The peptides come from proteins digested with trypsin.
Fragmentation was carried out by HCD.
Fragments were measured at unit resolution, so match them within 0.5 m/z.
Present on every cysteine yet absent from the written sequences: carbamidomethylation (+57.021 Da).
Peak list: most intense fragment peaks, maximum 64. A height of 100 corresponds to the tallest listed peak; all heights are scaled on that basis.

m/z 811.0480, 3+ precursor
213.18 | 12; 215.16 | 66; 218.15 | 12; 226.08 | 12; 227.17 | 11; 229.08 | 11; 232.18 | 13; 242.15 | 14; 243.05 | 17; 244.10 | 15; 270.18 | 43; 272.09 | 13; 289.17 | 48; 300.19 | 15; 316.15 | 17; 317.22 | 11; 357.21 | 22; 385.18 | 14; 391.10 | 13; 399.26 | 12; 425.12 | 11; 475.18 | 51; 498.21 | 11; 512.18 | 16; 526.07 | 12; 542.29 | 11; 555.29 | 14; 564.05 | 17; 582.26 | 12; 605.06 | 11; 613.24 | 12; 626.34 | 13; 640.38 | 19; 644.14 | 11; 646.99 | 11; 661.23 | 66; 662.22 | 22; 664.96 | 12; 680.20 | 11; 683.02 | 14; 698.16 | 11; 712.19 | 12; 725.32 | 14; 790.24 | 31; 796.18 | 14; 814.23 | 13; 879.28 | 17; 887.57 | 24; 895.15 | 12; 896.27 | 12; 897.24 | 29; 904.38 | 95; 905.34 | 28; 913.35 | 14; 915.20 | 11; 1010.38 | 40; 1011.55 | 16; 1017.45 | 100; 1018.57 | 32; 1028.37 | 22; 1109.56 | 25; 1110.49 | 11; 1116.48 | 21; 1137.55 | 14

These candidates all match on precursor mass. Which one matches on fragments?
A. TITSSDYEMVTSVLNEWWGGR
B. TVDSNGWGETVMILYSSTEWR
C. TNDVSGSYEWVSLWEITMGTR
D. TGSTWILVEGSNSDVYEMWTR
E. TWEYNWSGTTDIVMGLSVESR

Chosen: A (TITSSDYEMVTSVLNEWWGGR).

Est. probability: 0.99
Peak annotations: 232.18 (y2+), 289.17 (y3+), 475.18 (y4+), 661.23 (y5+), 790.24 (y6+), 904.38 (y7+), 1017.45 (y8+), 1116.48 (y9+), 215.16 (b2+), 316.15 (b3+), 897.24 (b8+), 1028.37 (b9+), 272.09 (y3-NH3+), 385.18 (b4-H2O+), 879.28 (b8-H2O+), 1010.38 (b9-H2O+), 662.22 (y5+ isotope), 905.34 (y7+ isotope), 1011.55 (b9-H2O+ isotope), 1018.57 (y8+ isotope)